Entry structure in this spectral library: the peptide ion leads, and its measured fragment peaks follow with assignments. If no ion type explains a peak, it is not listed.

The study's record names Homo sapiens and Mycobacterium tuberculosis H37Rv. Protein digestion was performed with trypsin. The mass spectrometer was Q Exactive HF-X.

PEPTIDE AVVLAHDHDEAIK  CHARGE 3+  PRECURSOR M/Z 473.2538
1035.484 / 65 "y9"
964.446 / 67 "y8"
827.389 / 148 "y7"
712.360 / 83 "y6"
624.323 / 187 "y11++"
615.315 / 40 "y11-H2O++"
574.788 / 195 "y10++"
518.247 / 273 "y9++"
482.728 / 212 "y8++"
460.276 / 68 "y4"
260.196 / 123 "y2"
253.092 / 83 "HD internal"
213.160 / 146 "VL internal"
209.103 / 67 "AH internal"
185.165 / 183 "VL-CO internal"
181.108 / 36 "AH-CO internal"
171.113 / 376 "b2"
147.113 / 413 "y1"
143.118 / 999 "a2"
130.086 / 214 "y1-NH3"
129.102 / 278 "y1-H2O"
110.072 / 148 "H immonium"
102.055 / 36 "E immonium"
Estimated confidence: 99%

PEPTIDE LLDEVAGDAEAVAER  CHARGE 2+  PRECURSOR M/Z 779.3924
1331.604 / 215 "y13"
1216.581 / 111 "y12"
1199.541 / 170 "y12-NH3"
1087.537 / 238 "y11"
988.468 / 999 "y10"
917.430 / 600 "y9"
745.381 / 228 "y7"
674.342 / 108 "y6"
545.304 / 133 "y5"
471.246 / 189 "b4"
375.199 / 119 "y3"
358.161 / 88 "LDE internal"
344.145 / 242 "DEV internal"
342.203 / 249 "b3"
227.175 / 228 "b2"
199.181 / 418 "a2"
175.119 / 199 "y1"
Estimated confidence: 99%